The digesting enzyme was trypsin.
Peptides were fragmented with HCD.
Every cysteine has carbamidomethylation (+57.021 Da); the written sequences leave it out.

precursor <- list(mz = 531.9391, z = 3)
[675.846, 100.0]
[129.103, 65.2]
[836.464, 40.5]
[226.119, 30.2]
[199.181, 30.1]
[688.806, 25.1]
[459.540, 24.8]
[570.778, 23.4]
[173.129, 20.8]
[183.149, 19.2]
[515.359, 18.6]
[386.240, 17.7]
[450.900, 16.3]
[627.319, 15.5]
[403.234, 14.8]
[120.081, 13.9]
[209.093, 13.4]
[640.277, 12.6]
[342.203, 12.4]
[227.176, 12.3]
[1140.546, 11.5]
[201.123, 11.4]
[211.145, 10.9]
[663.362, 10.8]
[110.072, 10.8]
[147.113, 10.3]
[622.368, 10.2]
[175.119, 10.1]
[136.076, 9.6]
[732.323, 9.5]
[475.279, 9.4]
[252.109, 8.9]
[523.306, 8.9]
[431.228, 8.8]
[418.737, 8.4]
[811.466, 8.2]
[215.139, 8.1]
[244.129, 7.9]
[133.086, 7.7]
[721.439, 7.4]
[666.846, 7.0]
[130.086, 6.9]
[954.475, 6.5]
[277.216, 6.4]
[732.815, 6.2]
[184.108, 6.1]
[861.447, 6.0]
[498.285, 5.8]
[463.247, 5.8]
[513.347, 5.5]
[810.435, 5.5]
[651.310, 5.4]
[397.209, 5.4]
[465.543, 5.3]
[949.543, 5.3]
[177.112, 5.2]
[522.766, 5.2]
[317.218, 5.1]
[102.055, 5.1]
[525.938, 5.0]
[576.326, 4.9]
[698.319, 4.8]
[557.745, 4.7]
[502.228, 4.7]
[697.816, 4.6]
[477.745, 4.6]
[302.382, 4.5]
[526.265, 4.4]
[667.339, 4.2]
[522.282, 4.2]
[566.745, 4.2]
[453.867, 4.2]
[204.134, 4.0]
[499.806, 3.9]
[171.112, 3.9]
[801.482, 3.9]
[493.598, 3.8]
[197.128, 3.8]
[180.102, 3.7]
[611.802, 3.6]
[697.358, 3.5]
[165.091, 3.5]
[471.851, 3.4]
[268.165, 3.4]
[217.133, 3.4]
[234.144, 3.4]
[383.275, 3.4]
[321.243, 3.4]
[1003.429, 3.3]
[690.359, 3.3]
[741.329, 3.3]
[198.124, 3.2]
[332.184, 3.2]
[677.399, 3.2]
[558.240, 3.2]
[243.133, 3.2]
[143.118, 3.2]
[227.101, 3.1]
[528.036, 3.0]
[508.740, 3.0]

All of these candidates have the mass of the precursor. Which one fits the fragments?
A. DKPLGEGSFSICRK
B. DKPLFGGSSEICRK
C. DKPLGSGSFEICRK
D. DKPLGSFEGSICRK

Option A. Compare the matched b and y ions: 14 for A, 8 for B, 8 for C and 10 for D.

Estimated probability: 0.99
Fragment ions: 147.113 = y1 | 463.247 = y3 | 576.326 = y4 | 663.362 = y5 | 332.184 = y5++ | 810.435 = y6 | 954.475 = y8 | 477.745 = y8++ | 1140.546 = y10 | 570.778 = y10++ | 627.319 = y11++ | 675.846 = y12++ | 450.900 = y12+++ | 493.598 = y13+++ | 244.129 = b2 | 697.358 = b7 | 129.103 = y1-H2O | 130.086 = y1-NH3 | 397.209 = y6-NH3++ | 666.846 = y12-H2O++ | 667.339 = y12-NH3++ | 226.119 = b2-H2O | 227.101 = b2-NH3 | 525.938 = parent-H2O+++ | 526.265 = parent-NH3+++ | 268.165 = int(PLG) | 102.055 = E immonium | 120.081 = F immonium